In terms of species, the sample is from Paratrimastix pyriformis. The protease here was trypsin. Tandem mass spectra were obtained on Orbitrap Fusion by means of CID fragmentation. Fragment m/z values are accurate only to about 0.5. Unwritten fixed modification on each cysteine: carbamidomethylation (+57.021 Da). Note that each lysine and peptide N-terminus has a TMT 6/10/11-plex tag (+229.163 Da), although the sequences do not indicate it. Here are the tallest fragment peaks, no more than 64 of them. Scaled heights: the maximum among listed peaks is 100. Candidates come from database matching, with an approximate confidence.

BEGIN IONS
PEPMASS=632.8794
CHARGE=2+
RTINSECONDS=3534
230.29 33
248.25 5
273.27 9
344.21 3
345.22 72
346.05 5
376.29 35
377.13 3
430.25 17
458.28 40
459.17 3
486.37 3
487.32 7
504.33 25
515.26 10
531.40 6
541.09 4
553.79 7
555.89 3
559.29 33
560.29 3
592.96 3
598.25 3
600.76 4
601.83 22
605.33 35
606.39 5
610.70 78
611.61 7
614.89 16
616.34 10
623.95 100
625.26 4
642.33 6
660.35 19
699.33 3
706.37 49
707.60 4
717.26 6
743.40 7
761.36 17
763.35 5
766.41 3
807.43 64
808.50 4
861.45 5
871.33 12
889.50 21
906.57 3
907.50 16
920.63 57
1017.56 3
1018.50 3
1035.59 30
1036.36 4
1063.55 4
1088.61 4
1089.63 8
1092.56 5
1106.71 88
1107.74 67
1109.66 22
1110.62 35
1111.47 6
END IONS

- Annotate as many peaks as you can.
  376.29 y1 +K
504.33 y2 +Q
605.33 y3 +T
706.37 y4 +T
807.43 y5 +T
920.63 y6 +L
345.22 b1 +D
458.28 b2 +L
559.29 b3 +T
660.35 b4 +T
761.36 b5 +T
889.50 b6 +Q
486.37 y2-H2O
487.32 y2-NH3
642.33 b4-H2O
743.40 b5-H2O
871.33 b6-H2O
430.25 a2
531.40 a3
861.45 a6
623.95 parent-H2O 2+
377.13 y1 isotope
459.17 b2 isotope
560.29 b3 isotope
606.39 y3 isotope
808.50 y5 isotope

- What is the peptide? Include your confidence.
  DLTTTQK, 99%

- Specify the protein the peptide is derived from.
  Dynein heavy chain (PAPYR_11509, A0ABQ8U988), residues 699 to 705.

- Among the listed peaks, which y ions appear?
  y1, y2, y3, y4, y5 and y6.

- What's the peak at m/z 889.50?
  That's b6 at m/z 889.50, in other words the first 6 residues (DLTTTQ), charge 1+.

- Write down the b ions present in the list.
  b1, b2, b3, b4, b5 and b6.